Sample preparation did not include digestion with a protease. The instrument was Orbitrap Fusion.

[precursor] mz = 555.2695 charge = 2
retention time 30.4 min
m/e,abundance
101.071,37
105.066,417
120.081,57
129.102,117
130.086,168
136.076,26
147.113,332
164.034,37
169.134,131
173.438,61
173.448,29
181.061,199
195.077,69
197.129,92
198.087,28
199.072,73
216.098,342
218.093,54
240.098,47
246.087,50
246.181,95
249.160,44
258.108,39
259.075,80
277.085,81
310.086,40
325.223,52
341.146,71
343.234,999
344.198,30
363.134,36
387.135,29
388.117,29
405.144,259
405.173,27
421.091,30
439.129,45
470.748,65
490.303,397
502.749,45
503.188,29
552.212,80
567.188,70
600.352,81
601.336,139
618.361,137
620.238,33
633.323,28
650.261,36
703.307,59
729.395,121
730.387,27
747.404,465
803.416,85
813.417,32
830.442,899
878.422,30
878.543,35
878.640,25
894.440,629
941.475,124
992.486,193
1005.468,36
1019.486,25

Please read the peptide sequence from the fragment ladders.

For precursor m/z 555.2695 and charge 2+: neutral mass 1108.524 Da.

Stepping through the y ions from the C-terminus, beginning from water plus a proton (19.018):
y1 147.113: +128.095 = K
y2 246.181: +99.068 = V
y3 343.234: +97.053 = P
y4 490.303: +147.069 = F
y5 618.361: +128.058 = Q
y6 747.404: +129.043 = E
y7 894.440: +147.036 = M(+15.99)
Whole peptide (MH+) minus the last y ion: 215.09 = a gap that may be N + T, or Q + S (this step gives no order)

Stepping through the b ions from the N-terminus, beginning from a proton (1.007):
b2 216.098: +215.091 = a gap that may be N + T, or Q + S (this step gives no order)
b3 363.134: +147.036 = M(+15.99)
b5 620.238: +257.104 = a gap that may be A + W, or E + Q (this step gives no order)

From these steps alone: [215.091 Da]M(ox)EQFPVK.

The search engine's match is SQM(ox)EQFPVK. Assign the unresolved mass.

SQ accounts for the 215.091 gap (calc. 215.091).
Its calculated mass is 1108.522 Da, and the precursor gives 1108.524.

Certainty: near certain, 99%
Ions assigned:
imm(Q) 101.071
imm(F) 120.081
y1-H2O 129.102
y1-NH3 130.086
y1 147.113
PV-CO internal 169.134
PV internal 197.129
b2-H2O 198.087
b2-NH3 199.072
b2 216.098
EQ-H2O internal 240.098
y2 246.181
EQ internal 258.108
M(ox)E-H2O internal 259.075
M(ox)E internal 277.085
y3-H2O 325.223
y3 343.234
FPV internal 344.198
b3 363.134
QM(ox)E-H2O internal 387.135
QM(ox)E internal 405.144
y4 490.303
y8-H2O++ 502.749
M(ox)EQF internal 552.212
y5-NH3 601.336
y5 618.361
b5 620.238
b6-CH4SO 703.307
y6-H2O 729.395
y6 747.404
y7-CH4SO 830.442
y7 894.440
y8-NH3 1005.468